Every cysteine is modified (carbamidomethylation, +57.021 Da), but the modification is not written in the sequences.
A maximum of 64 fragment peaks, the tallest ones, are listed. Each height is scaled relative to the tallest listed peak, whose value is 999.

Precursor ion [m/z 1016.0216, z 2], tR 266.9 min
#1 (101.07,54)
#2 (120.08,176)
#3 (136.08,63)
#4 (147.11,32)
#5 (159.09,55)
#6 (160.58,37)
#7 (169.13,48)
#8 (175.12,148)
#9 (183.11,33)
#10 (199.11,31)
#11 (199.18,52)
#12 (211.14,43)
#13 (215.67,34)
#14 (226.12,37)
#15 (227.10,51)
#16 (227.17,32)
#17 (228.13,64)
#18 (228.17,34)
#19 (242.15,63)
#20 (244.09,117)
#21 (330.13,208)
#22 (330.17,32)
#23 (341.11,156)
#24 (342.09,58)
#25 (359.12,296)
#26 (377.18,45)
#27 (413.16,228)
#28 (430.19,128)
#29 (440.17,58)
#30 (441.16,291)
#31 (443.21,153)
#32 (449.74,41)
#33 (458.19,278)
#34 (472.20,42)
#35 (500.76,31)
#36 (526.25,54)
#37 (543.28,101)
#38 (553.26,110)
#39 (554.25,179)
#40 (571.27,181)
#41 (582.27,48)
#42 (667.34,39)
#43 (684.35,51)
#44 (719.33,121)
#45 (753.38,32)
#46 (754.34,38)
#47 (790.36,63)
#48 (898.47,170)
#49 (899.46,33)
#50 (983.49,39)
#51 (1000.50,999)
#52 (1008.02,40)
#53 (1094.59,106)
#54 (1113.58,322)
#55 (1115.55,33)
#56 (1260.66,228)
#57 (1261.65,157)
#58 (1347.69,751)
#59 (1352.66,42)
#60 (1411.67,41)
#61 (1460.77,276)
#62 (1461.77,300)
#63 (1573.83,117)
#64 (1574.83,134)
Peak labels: 175.12 (y1); 582.27 (y4); 719.33 (y5); 790.36 (y6); 1000.50 (y8); 500.76 (y8++); 1113.58 (y9); 1260.66 (y10); 1347.69 (y11); 1460.77 (y12); 244.09 (b2); 359.12 (b3); 458.19 (b4); 571.27 (b5); 684.35 (b6); 341.11 (b3-H2O); 342.09 (b3-NH3); 440.17 (b4-H2O); 441.16 (b4-NH3); 553.26 (b5-H2O); 554.25 (b5-NH3); 753.38 (b7-H2O); 101.07 (a1); 430.19 (a4); 543.28 (a5); 199.18 (int(LI-CO)); 211.14 (int(LP)); 227.17 (int(LI)); 330.13 (int(DDV)); 443.21 (int(DDVL)); 120.08 (immonium F); 1461.77 (y12 13C)
Top hit: QDDVLISFLPLAHMFER 99%
Formula: C93H143N23O26S
Mass error: -0.4 ppm
Intensity explained: 75%
Cleavages seen: 12 of 16
Species: Homo sapiens
Residues the ladder does not order: Q1-D2, P10-L11, M14-E16

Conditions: The sample comes from Homo sapiens. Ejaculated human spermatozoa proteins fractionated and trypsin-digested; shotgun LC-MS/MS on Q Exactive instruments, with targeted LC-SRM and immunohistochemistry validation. Sample conditions: material: ejaculated spermatozoa. Proteins were digested with trypsin. Ions fragmented via HCD.